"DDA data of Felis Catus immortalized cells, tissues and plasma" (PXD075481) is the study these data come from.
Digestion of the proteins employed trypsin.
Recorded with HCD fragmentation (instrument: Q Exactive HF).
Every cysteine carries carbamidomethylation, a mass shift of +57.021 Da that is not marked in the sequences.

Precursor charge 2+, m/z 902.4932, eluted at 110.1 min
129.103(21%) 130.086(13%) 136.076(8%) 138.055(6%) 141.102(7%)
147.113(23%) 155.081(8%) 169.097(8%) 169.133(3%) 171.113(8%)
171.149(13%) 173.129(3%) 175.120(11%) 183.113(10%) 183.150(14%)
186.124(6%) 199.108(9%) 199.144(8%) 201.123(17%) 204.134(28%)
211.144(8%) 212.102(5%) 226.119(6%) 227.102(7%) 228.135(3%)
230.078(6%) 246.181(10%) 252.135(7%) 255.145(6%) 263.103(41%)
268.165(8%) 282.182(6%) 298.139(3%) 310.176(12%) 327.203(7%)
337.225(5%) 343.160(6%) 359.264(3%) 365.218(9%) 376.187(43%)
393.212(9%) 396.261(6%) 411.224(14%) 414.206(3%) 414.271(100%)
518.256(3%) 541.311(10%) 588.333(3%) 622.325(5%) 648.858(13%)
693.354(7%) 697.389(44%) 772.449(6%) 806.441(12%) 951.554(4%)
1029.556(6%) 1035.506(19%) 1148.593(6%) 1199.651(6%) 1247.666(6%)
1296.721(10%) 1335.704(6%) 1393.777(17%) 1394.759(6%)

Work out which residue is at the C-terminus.
It is lysine (K).

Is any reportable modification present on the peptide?
Yes, cyclisation to pyroglutamate on the N-terminus.

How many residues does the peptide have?
17 amino acid residues.

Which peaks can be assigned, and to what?
129.10 (y1-H2O), 130.09 (y1-NH3), 147.11 (y1), 183.11 (a2), 246.18 (y2), 252.14 (int. PPG), 268.17 (int. PGL), 282.18 (a3), 310.18 (b3), 343.16 (int. IND), 359.26 (y3), 365.22 (int. PPGL), 393.21 (b4-H2O), 411.22 (b4), 588.33 (y5), 648.86 (y12^2), 697.39 (y13^2), 772.45 (y7), 1029.56 (y9), 1199.65 (y11), 1296.72 (y12), 1393.78 (y13)

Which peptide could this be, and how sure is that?
(-17.03)-QVVTPPGLQEAINDLVK (0.99)

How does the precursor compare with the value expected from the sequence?
By calculation the m/z is 902.4962, which means an error of -3.3 ppm.

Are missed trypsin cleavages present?
Zero.